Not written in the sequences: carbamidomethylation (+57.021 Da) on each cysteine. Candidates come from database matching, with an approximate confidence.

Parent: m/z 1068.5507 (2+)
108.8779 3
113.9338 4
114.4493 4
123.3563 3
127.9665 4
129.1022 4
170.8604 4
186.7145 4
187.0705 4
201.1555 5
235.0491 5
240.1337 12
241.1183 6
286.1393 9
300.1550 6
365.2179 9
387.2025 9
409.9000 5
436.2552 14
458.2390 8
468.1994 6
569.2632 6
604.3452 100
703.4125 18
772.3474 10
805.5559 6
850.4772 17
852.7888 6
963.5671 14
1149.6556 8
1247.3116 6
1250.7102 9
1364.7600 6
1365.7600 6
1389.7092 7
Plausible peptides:
  DAVEATNANTSVIFVPAAFAK (confidence 99%)
Modifications: none
Error: -1.4 ppm
Share of listed intensity explained: 78%
Cleavages seen: 11 of 20
Source protein: Succinate--CoA ligase [ADP-forming] subunit alpha (sucD, A0A0H5B3L8)
Residues: 59-79
Species: Prevotella intermedia
Residues the ladder does not order: D1-A2, E4-A8, S11-V12, P16-A17, F19-K21
What each peak is: y1-H2O 129.10; b2 187.07; int PAA 240.13; b3 286.14; int AVE 300.16; y3 365.22; int PAAF 387.20; y4 436.26; int PAAFA 458.24; b6-H2O 569.26; y6 604.35; y7 703.41; b8 772.35; y8 850.48; y9 963.57; y11 1149.66; y12 1250.71; y13 1364.76; y13 13C 1365.76

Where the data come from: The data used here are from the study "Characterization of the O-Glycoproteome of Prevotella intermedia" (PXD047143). Organism: Prevotella intermedia ATCC 25611 = DSM 20706. The sample: strain: ATCC 25611. Digestion: trypsin. The peptides were measured on Orbitrap Fusion Lumos.